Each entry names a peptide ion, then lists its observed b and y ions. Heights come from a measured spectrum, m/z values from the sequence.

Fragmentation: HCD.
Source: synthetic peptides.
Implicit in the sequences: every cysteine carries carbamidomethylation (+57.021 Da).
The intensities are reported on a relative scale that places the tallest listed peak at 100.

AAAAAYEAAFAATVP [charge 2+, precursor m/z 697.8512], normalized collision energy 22
    {116.071, 100} [y1]
    {214.119, 20} [b3]
    {215.139, 16} [y2]
    {285.156, 23} [b4]
    {356.193, 31} [b5]
    {519.256, 12} [b6]
    {648.299, 10} [b7]
    {719.336, 13} [b8]
    {790.373, 10} [b9]
    {937.441, 25} [b10]
    {1008.479, 26} [b11]
    {1079.516, 22} [b12]
    {1180.563, 14} [b13]

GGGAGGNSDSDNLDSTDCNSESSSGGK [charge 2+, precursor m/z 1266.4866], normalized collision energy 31
    {172.072, 12} [b3]
    {204.134, 10} [y2]
    {261.156, 52} [y3]
    {300.130, 10} [b5]
    {348.188, 56} [y4]
    {435.220, 60} [y5]
    {522.252, 99} [y6]
    {651.294, 36} [y7]
    {673.254, 27} [b9]
    {738.326, 66} [y8]
    {852.369, 15} [y9]
    {875.313, 11} [b11]
    {1012.400, 66} [y10]
    {1127.427, 66} [y11]
    {1217.467, 12} [b14]
    {1228.475, 43} [y12]
    {1315.507, 100} [y13]
    {1430.534, 97} [y14]
    {1543.618, 45} [y15]
    {1657.661, 28} [y16]

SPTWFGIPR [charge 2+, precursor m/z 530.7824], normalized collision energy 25
    {175.119, 2} [y1]
    {185.092, 22} [b2]
    {272.172, 30} [y2]
    {286.140, 16} [b3]
    {385.256, 5} [y3]
    {388.216, 4} [y6++]
    {438.740, 12} [y7++]
    {442.277, 56} [y4]
    {472.219, 15} [b4]
    {487.266, 39} [y8++]
    {589.346, 100} [y5]
    {619.287, 10} [b5]
    {676.309, 3} [b6]
    {775.425, 44} [y6]
    {789.393, 8} [b7]
    {876.473, 35} [y7]
    {886.446, 1} [b8]